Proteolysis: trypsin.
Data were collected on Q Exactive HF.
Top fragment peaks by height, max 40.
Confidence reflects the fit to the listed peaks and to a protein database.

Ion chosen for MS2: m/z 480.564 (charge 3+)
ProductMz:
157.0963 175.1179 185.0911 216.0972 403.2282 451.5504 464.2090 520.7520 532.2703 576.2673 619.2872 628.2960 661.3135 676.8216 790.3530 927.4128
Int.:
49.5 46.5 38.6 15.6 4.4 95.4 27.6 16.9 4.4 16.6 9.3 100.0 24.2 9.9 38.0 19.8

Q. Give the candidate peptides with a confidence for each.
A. SPSQLHEEQ(deam)VER (confidence 0.99)

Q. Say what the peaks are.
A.
m/z 175.1179: y1
m/z 403.2282: y3
m/z 532.2703: y4
m/z 661.3135: y5
m/z 790.3530: y6
m/z 927.4128: y7
m/z 464.2090: y7++
m/z 520.7520: y8++
m/z 628.2960: y10++
m/z 676.8216: y11++
m/z 451.5504: y11+++
m/z 185.0911: b2
m/z 576.2673: y9-NH3++
m/z 619.2872: y10-H2O++
m/z 157.0963: a2
m/z 216.0972: internal SQ